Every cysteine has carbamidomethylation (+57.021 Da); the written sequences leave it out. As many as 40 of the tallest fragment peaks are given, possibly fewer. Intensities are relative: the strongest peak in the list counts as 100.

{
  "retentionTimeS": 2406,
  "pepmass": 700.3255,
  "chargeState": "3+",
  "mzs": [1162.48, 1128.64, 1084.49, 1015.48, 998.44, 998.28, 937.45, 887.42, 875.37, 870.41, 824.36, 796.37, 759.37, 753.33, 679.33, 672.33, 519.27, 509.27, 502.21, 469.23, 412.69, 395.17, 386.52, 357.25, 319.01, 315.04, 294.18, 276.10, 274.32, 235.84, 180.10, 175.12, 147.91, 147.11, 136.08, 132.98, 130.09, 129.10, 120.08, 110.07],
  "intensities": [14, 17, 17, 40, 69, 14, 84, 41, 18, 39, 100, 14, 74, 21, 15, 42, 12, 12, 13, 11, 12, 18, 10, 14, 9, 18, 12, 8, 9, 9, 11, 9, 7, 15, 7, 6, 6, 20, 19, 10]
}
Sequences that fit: {"GAEHPNFALM[+15.9949]QQSYNTFK": "almost certain, 99%"}
PTMs: oxidation on M10
Chemical formula: C93H135N25O29S
Calculated monoisotopic mass: 2097.9578 Da
Precursor mass error: -1.5 ppm
Bond coverage: 11 of 17
Taxon: Homo sapiens
Order taken from the database: G1-H4, P5-F7, N15-T16
Fragment annotation: 824.36 -> b8; 937.45 -> b9; 759.37 -> y6; 672.33 -> y5; 887.42 -> y7; 1015.48 -> y8; 870.41 -> y7-NH3; 753.33 -> b7; 129.10 -> y1-H2O; 120.08 -> imm(F); 395.17 -> b4; 1084.49 -> b10; 147.11 -> y1; 796.37 -> a8; 509.27 -> y4; 412.69 -> b8++; 294.18 -> y2; 469.23 -> b9++; 110.07 -> imm(H); 276.10 -> internal M[+15.9949]Q; 136.08 -> imm(Y); 130.09 -> y1-NH3

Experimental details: The material is from Homo sapiens. Enzymatic digestion was performed using trypsin. Fragmentation = HCD.